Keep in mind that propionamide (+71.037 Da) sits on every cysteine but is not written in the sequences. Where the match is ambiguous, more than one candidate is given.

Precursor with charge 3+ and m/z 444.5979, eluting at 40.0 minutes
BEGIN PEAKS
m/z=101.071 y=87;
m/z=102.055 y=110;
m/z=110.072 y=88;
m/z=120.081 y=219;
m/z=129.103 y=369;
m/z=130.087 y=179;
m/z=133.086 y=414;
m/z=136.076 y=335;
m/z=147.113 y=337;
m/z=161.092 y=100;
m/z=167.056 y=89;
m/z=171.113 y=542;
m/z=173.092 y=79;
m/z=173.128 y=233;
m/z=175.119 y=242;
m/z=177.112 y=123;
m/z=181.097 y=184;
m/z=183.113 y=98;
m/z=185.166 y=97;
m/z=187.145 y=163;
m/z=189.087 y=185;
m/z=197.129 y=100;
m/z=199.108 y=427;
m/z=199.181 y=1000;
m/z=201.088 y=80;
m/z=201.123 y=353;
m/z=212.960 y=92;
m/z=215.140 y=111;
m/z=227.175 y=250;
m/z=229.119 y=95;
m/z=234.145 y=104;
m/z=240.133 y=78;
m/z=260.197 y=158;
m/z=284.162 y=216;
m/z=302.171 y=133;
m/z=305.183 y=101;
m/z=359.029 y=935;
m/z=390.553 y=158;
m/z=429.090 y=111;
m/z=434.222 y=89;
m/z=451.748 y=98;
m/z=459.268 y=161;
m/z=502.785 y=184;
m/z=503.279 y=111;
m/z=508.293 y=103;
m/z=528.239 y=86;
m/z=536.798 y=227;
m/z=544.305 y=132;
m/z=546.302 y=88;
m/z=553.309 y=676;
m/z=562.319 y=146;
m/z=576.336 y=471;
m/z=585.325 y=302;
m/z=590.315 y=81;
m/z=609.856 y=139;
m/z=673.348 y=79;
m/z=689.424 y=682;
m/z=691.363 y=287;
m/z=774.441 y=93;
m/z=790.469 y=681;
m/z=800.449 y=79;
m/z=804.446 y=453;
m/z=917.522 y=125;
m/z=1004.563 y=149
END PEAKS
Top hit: IITSILEKEASK
How sure: 0.99
Modifications: none
Monoisotopic mass: 1330.7708 Da
Precursor error: +0.8 ppm
Bonds covered: 11 of 11
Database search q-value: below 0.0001
Species: Bos taurus
Interpreted peaks:
imm E	102.055
y1-H2O	129.103
y1-NH3	130.087
y1	147.113
a2	199.181
b2	227.175
y2	234.145
ITS-H2O internal	284.162
ITS internal	302.171
y3	305.183
y4	434.222
y8++	459.268
y9++	502.785
y5-H2O	544.305
y10++	553.309
y5	562.319
y11++	609.856
y6-H2O	673.348
y6	691.363
y7	804.446
y8	917.522
y9	1004.563

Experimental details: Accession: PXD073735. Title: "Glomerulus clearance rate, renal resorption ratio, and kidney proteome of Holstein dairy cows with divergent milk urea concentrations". Origin (species): Bos taurus. Experimental condition: strain: German Holstein; material: kidney cortex and medulla; medium: total mixed ration, 15% crude protein. Proteolysis: trypsin. Spectra were acquired on Q Exactive HF.